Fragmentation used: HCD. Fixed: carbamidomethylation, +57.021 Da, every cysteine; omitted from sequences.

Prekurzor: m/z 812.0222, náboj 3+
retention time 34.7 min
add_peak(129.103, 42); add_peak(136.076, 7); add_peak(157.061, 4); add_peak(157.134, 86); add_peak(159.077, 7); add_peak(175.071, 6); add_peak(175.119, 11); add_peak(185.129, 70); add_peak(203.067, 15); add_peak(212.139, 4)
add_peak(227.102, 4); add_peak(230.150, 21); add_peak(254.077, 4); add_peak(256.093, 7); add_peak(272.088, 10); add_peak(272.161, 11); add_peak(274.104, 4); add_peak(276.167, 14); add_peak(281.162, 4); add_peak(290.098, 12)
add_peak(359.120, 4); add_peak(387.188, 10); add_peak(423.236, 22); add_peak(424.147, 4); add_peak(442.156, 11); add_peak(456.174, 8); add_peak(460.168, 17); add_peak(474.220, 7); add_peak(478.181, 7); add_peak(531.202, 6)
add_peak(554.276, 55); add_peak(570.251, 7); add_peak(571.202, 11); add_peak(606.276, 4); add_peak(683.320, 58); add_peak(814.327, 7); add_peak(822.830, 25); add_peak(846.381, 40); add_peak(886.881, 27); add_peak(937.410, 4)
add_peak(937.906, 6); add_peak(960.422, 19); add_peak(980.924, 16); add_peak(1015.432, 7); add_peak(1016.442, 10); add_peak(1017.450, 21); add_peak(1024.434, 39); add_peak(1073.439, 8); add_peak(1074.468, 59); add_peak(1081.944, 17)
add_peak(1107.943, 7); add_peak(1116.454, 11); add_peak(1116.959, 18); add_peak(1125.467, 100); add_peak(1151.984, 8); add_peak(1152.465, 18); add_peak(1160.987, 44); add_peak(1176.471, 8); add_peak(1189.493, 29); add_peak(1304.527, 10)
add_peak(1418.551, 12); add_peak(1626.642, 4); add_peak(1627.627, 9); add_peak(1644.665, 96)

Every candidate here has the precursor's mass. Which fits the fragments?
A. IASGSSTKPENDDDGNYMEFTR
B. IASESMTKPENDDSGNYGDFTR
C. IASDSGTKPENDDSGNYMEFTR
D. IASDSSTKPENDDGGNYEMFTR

(D)
Ion types: b and y; matched: 12 for A, 9 for B, 16 for C and 25 for D.

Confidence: 0.99
Ions assigned:
m/z 175.119: y1
m/z 276.167: y2
m/z 423.236: y3
m/z 554.276: y4
m/z 683.320: y5
m/z 846.381: y6
m/z 960.422: y7
m/z 1017.450: y8
m/z 1074.468: y9
m/z 1189.493: y10
m/z 1304.527: y11
m/z 1418.551: y12
m/z 1644.665: y14
m/z 822.830: y14²⁺
m/z 886.881: y15²⁺
m/z 937.410: y16²⁺
m/z 980.924: y17²⁺
m/z 1024.434: y18²⁺
m/z 1081.944: y19²⁺
m/z 1125.467: y20²⁺
m/z 1160.987: y21²⁺
m/z 185.129: b2
m/z 272.161: b3
m/z 387.188: b4
m/z 474.220: b5
m/z 1626.642: y14-H2O
m/z 1627.627: y14-NH3
m/z 814.327: y14-NH3²⁺
m/z 1015.432: y18-H2O²⁺
m/z 1073.439: y19-NH3²⁺
m/z 1116.454: y20-H2O²⁺
m/z 1116.959: y20-NH3²⁺
m/z 1151.984: y21-H2O²⁺
m/z 1152.465: y21-NH3²⁺
m/z 157.134: a2
m/z 157.061: int. SS-H2O
m/z 159.077: int. AS
m/z 175.071: int. SS
m/z 203.067: int. SD
m/z 212.139: int. TK-H2O
m/z 227.102: int. PE
m/z 230.150: int. TK
m/z 256.093: int. ASD-H2O
m/z 272.088: int. SDS-H2O
m/z 274.104: int. ASD
m/z 290.098: int. SDS
m/z 359.120: int. END
m/z 456.174: int. PEND
m/z 571.202: int. PENDD
m/z 136.076: Imm-Y
m/z 937.906: y16²⁺+i